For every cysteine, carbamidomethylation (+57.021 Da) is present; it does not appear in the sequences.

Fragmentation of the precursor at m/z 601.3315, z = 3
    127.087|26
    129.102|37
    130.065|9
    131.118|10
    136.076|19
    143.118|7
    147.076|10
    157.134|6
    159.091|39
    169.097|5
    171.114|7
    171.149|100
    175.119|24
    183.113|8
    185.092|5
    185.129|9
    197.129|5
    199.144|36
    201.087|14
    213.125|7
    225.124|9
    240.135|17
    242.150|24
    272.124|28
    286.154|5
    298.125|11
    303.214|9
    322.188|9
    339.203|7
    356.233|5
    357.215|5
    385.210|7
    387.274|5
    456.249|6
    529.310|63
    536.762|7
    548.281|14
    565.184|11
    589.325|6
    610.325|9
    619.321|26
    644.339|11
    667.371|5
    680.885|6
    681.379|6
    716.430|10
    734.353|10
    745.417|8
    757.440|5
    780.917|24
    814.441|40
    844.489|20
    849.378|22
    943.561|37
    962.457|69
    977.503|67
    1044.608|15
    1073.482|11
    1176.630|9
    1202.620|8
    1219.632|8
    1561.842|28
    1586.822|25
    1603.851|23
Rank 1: VVAEAIAK[+43.0058]YGIDPEKR 40%; or [+43.0058]-VVAEAIAKYGIDPEKR 35%; or other 25%
Fragment matches for the leading candidate: 136.076 Imm-Y, 171.149 a2, 175.119 y1, 199.144 b2, 272.124 internal-AEA, 303.214 y2, 385.210 internal-AEAI, 529.310 y4, 610.325 y10²⁺, 644.339 y5, 814.441 y7, 977.503 y8, 1202.620 y10-NH3, 1219.632 y10, 1586.822 y14-NH3, 1603.851 y14

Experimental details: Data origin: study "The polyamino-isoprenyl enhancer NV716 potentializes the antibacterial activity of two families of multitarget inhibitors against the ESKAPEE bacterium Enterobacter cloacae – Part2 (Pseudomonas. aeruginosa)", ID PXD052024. The biological source of the sample is Pseudomonas aeruginosa BWHPSA046. Sample details: strain: PAO1; material: total cell lysate; extract: streptavidin enrichment of desthiobiotin-clicked proteins. Proteins were proteolysed with trypsin. Data were collected on Q Exactive Plus. The software merged each recognised isotope cluster into one peak at charge 1.